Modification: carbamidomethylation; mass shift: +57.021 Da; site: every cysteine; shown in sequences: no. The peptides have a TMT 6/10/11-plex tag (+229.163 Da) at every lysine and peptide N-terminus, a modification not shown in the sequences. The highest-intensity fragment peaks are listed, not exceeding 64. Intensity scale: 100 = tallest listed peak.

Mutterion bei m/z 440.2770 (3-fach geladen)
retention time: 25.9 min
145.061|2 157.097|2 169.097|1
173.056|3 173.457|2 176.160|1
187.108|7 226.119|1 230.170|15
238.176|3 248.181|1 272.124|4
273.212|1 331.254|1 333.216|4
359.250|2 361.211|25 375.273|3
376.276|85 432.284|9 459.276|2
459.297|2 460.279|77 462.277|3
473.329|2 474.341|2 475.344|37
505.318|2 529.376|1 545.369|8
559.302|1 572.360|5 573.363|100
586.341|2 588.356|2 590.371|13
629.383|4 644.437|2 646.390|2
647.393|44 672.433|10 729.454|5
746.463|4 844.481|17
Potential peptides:
  MVLVGDVK (99%)
PTMs: only the fixed ones | Chemical formula: C54[13C]8H109N11[15N]2O15S | Matched intensity: 92% | Backbone bonds with an ion: 7 of 7 | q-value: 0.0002 | Measured neutral mass: 1317.809 Da | Order not fixed by the main ion series: none
Ions assigned:
* 376.276 = y1
* 475.344 = y2
* 238.176 = y2++
* 590.371 = y3
* 647.393 = y4
* 746.463 = y5
* 361.211 = b1
* 460.279 = b2
* 573.363 = b3
* 672.433 = b4
* 729.454 = b5
* 844.481 = b6
* 359.250 = y1-NH3
* 572.360 = y3-H2O
* 629.383 = y4-H2O
* 333.216 = a1
* 432.284 = a2
* 545.369 = a3
* 644.437 = a4
* 145.061 = internal GD-CO
* 157.097 = internal VG
* 173.056 = internal GD
* 272.124 = internal VGD
* 230.170 = intact tag

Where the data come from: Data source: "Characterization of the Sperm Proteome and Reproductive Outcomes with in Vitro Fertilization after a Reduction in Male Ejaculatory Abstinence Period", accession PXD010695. The origin of the sample is Homo sapiens. The sample: material: sperm from semen; clinical group: normal. Proteins were cut into peptides with trypsin. The peptide ions were fragmented by HCD; the mass spectrometer was Orbitrap Fusion.